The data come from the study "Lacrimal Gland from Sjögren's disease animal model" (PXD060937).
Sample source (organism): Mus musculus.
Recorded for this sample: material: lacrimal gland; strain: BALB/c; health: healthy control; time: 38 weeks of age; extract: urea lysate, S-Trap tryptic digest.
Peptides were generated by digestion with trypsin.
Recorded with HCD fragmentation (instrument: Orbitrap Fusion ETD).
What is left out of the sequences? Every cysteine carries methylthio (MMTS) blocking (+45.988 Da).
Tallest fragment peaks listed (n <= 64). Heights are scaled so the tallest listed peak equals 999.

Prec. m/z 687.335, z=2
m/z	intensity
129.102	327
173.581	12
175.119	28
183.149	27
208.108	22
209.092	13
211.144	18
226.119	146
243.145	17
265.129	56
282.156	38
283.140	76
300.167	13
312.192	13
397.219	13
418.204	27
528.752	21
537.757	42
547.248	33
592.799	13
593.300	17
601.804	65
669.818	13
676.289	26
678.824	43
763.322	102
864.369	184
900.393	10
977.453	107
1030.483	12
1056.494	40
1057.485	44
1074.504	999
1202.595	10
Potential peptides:
1. GNKPLTSEENER [99%]
Modified residues: none; Calculated mass: 1372.6583 Da; Share of listed intensity explained: 77%; Cleavages seen: 9 of 11; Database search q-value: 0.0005; Protein's organism: Mus musculus; Observed mass: 1372.655 Da; Peptide ends: one end was not made by the enzyme; Residues whose order the peaks leave open: G1-N2, N10-E11
Fragment ions:
* 175.119 = y1
* 418.204 = y3
* 547.248 = y4
* 676.289 = y5
* 763.322 = y6
* 864.369 = y7
* 977.453 = y8
* 1074.504 = y9
* 537.757 = y9++
* 1202.595 = y10
* 601.804 = y10++
* 300.167 = b3
* 397.219 = b4
* 1056.494 = y9-H2O
* 1057.485 = y9-NH3
* 528.752 = y9-H2O++
* 592.799 = y10-H2O++
* 282.156 = b3-H2O
* 283.140 = b3-NH3
* 678.824 = parent-NH3++
* 183.149 = int. PL-CO
* 211.144 = int. PL
* 243.145 = int. NK
* 312.192 = int. PLT
* 593.300 = y10-H2O++ 13C